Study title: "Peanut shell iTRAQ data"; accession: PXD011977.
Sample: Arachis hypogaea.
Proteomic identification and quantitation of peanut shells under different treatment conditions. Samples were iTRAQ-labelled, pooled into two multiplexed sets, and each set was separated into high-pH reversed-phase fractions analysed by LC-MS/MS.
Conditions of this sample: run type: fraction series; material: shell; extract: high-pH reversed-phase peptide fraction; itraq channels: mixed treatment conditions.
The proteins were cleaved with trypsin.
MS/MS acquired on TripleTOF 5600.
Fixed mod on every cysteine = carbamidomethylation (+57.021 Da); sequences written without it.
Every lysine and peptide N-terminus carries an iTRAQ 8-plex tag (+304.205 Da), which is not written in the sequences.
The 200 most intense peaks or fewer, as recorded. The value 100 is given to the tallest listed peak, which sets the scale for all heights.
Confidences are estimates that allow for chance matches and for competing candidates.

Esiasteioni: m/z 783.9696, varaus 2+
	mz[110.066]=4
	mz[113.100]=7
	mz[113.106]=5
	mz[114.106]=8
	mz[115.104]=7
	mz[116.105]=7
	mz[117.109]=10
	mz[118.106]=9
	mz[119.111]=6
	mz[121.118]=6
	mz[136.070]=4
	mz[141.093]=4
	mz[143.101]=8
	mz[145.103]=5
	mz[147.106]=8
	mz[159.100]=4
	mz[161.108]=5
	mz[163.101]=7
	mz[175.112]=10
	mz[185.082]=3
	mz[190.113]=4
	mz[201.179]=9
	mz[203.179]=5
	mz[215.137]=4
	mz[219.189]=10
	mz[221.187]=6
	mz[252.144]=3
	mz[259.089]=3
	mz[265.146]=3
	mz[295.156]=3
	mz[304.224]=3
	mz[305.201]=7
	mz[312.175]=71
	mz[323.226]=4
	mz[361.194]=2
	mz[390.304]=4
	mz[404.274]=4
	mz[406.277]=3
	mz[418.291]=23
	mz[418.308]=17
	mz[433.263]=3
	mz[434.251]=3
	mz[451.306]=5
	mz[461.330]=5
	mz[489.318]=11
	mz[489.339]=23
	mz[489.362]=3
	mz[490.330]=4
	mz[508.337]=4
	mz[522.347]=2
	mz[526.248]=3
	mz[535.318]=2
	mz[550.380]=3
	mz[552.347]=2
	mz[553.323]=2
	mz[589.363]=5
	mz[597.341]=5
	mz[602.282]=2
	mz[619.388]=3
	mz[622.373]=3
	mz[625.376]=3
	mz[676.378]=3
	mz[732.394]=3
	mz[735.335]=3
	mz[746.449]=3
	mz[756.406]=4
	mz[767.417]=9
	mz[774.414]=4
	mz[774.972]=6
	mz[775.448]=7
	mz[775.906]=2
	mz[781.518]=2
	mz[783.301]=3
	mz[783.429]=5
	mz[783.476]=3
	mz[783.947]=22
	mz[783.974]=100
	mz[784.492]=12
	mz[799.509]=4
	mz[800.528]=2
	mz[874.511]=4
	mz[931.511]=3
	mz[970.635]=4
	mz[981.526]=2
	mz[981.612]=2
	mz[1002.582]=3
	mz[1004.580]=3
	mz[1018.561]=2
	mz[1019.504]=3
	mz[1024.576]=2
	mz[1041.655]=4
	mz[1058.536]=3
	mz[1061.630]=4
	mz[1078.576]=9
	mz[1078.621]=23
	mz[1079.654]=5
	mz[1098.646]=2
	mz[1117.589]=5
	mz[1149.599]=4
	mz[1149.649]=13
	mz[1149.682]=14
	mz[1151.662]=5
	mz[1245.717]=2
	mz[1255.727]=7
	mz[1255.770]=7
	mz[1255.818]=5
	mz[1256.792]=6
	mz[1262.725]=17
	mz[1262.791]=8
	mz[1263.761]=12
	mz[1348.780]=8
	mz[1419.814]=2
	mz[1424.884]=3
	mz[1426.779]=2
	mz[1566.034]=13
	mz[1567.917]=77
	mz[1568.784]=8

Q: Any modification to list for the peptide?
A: Negative.

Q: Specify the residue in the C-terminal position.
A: The residue is arginine (R).

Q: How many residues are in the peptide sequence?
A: The peptide has 12 residues.

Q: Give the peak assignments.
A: 312.175 y2 +HR | 767.417 y7 | 1078.621 y10 +PTI | 1149.649 y11 +A | 418.291 b1 +L | 489.339 b2 +A | 800.528 b5 +PTI | 970.635 b7 +GI | 1041.655 b8 +A | 1255.770 b10 +VD | 295.156 y2-NH3 | 390.304 a1 | 461.330 a2 | 774.972 precursor-H2O²⁺ | 775.448 precursor-NH3²⁺ | 783.974 precursor²⁺ | 113.106 reporter ion | 114.106 reporter ion | 115.104 reporter ion | 116.105 reporter ion | 117.109 reporter ion | 118.106 reporter ion | 119.111 reporter ion | 121.118 reporter ion

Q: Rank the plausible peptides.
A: {"LAPTIGIAVDHR": "99%"}

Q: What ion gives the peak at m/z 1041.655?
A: The peak at m/z 1041.655 is the ion b8, which here means the first 8 residues (LAPTIGIA), charge 1+.

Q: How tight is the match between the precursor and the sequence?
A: A theoretical m/z of 783.9671 puts the error at +3.2 ppm.

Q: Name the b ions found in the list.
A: b1, b2, b5, b7, b8 and b10.

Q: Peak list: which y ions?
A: y2, y7, y10 and y11.